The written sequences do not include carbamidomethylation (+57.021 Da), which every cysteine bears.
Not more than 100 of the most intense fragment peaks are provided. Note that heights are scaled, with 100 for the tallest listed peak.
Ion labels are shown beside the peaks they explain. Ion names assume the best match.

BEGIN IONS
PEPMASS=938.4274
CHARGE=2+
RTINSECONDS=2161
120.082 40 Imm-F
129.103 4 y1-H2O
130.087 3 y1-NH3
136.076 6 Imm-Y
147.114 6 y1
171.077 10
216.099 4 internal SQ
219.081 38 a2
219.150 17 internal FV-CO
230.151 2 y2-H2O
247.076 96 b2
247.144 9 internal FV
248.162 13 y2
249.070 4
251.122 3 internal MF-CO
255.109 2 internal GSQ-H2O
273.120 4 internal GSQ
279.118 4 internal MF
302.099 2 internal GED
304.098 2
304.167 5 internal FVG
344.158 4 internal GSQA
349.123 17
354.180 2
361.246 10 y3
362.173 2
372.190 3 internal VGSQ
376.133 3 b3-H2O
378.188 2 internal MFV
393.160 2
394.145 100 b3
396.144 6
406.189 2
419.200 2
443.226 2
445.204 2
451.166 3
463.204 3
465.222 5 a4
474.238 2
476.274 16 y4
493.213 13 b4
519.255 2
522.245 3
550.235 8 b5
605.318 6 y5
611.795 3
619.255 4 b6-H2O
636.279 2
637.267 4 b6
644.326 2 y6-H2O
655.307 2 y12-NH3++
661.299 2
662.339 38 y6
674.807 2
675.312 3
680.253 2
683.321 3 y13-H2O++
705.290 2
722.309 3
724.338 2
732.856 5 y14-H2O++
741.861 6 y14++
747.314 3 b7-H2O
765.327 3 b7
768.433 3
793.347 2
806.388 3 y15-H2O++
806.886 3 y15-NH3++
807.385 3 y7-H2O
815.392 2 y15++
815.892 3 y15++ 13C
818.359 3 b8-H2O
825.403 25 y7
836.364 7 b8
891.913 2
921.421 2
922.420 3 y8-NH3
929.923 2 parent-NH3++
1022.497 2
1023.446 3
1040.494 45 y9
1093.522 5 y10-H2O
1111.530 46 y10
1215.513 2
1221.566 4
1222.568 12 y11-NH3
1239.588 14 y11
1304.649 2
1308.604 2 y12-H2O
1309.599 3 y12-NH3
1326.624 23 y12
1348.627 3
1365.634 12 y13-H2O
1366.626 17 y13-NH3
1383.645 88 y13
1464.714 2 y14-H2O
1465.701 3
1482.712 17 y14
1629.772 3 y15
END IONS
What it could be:
1. N(+0.98)MFVGSQATNYGEDLTK - almost certain
Formula: C80H122N20O30S; Explained intensity: 88%; Bonds covered: 14 of 16; Protein match: Reticulocalbin-1 (RCN1, Q15293); Location: 310-326; Precursor neutral mass: 1874.840 Da

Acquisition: The sample derives from Homo sapiens. Fragmentation | HCD.